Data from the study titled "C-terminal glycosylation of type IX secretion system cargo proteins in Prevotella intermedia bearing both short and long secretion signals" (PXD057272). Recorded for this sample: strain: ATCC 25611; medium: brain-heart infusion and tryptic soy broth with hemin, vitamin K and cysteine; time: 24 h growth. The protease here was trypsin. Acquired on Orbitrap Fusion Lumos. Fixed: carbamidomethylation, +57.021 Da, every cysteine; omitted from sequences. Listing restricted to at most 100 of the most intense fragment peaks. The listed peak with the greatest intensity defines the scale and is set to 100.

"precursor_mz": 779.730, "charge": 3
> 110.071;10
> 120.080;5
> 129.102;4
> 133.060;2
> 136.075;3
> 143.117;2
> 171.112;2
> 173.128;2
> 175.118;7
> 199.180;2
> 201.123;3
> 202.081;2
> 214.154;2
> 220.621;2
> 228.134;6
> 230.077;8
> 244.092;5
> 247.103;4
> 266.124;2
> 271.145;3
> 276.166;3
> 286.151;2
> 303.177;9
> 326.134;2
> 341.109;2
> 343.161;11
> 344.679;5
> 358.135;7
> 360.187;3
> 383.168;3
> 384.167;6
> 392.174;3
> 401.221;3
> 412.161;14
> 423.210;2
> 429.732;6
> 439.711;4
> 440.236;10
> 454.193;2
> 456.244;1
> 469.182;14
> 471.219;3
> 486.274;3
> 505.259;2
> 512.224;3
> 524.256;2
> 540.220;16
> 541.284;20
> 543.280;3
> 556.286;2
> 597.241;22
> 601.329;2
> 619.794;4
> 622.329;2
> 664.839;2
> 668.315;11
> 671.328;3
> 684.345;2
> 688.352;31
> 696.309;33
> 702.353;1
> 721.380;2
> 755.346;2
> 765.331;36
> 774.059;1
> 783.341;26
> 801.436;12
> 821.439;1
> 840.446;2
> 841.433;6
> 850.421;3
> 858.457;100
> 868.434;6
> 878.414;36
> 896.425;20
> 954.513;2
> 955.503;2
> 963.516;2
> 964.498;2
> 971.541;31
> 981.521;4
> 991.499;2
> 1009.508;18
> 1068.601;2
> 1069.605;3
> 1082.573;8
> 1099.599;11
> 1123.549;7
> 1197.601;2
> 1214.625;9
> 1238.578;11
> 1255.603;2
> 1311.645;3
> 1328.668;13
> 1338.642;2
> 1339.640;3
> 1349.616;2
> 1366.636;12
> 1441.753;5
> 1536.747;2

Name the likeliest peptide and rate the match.
[-17.0265]-QYHGAGVSILNDQIGLFTHQR, 0.99

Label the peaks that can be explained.
858.46 [y7] | 878.41 [b9-H2O] | 765.33 [b8-H2O] | 696.31 [b7] | 971.54 [y8] | 688.35 [y5] | 783.34 [b8] | 597.24 [b6] | 896.43 [b9] | 541.28 [y4] | 1009.51 [b10] | 540.22 [b5] | 412.16 [b3] | 469.18 [b4] | 1328.67 [y11] | 801.44 [y6] | 1366.64 [b13] | 1099.60 [y9] | 1238.58 [b12] | 668.32 [a7] | 343.16 [int(LND)] | 110.07 [H immonium] | 440.24 [y3] | 303.18 [y2] | 1214.63 [y10] | 1082.57 [y9-NH3] | 230.08 [int(ND)] | 175.12 [y1] | 358.14 [int(NDQ)] | 1123.55 [b11] | 429.73 [y7^2] | 868.43 [a9] | 841.43 [y7-NH3] | 228.13 [int(LN)] | 384.17 [a3] | 120.08 [F immonium] | 244.09 [int(DQ)] | 1441.75 [y12] | 344.68 [y5^2] | 439.71 [b9-H2O^2] | 619.79 [b12^2] | 136.08 [Y immonium] | 392.17 [b8^2] | 401.22 [y6^2] | 1311.65 [y11-NH3] | 486.27 [y8^2] | 512.22 [a5] | 383.17 [b8-H2O^2] | 471.22 [int(LNDQ)] | 201.12 [int(SI)] | 671.33 [y5-NH3] | 271.15 [y4^2] | 1339.64 [a13 13C] | 840.45 [y7-H2O] | 143.12 [int(IG-CO)] | 173.13 [int(SI-CO)] | 954.51 [y8-NH3] | 423.21 [y3-NH3] | 1349.62 [b13-NH3] | 1536.75 [b15] | 202.08 [int(ND-CO)] | 664.84 [y11^2] | 1338.64 [a13] | 721.38 [y12^2] | 220.62 [y3^2] | 505.26 [b10^2] | 1197.60 [y10-NH3] | 755.35 [a8] | 524.26 [y4-NH3] | 991.50 [b10-H2O] | 266.12 [int(HQ)] | 171.11 [int(IG)] | 286.15 [y2-NH3] | 963.52 [y18^2] | 456.24 [int(ILND)] | 821.44 [y14^2] | 774.06 [precursor-NH3^3]